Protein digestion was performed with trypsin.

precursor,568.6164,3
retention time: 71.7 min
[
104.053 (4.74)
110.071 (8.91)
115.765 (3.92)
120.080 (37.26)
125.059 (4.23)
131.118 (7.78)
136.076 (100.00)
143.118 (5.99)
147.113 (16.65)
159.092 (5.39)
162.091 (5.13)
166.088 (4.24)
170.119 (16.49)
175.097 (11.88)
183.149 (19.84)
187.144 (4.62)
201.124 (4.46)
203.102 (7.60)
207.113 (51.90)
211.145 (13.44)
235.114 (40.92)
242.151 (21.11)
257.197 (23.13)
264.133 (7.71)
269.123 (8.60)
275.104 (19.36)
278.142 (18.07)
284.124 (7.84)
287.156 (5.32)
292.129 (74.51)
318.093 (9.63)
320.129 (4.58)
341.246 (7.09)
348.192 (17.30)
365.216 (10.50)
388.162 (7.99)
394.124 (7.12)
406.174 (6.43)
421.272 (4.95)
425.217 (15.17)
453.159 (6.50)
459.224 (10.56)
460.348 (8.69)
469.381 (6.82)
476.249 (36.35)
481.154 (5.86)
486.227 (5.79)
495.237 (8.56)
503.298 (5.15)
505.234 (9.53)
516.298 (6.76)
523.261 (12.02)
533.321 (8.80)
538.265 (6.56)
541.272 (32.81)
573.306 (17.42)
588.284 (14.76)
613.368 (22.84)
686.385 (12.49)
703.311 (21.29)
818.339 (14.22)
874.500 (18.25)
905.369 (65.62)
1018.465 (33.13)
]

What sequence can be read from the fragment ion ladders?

With m/z 568.6164 and charge 3+, the precursor has a neutral mass of 1702.827 Da.

Beginning at water plus a proton (19.018), read the y ions from the C-terminus:
y1 147.113: +128.095 = K
y3 425.217: +278.104 = a gap that fits D + Y, or F + M (order open)
y4 588.284: +163.067 = Y
y5 703.311: +115.027 = D
y6 818.339: +115.028 = D
y7 905.369: +87.030 = S
y8 1018.465: +113.096 = L/I
From the final y ion to the whole peptide (MH+): 685.37 = unidentified residues

b series, N-terminal residue first, counted from a proton (1.007):
b? 348.192: +347.185 = unidentified residues
b? 476.249: +128.057 = Q
b? 573.306: +97.057 = P
b? 686.385: +113.079 = L/I

Reading, N- to C-terminus: [347.185]QPLLSDDY[278.104]K (unresolved stretches are given as masses). Each L may be isoleucine.

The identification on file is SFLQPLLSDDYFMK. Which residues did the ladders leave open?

347.185: SFL, 347.185 by calculation
278.104: FM, 278.109 by calculation
Whole peptide: calculated 1702.828 Da, measured 1702.827.

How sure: very high, 99%
Labelled peaks: 147.113 y1, 425.217 y3, 588.284 y4, 703.311 y5, 818.339 y6, 905.369 y7, 1018.465 y8, 348.192 b3, 476.249 b4, 573.306 b5, 686.385 b6, 459.224 b4-NH3, 207.113 a2, 183.149 int PL-CO, 201.124 int LS, 211.145 int PL, 242.151 int LQ, 318.093 int SDD, 394.124 int DDY, 481.154 int SDDY, 104.053 imm M, 120.080 imm F, 136.076 imm Y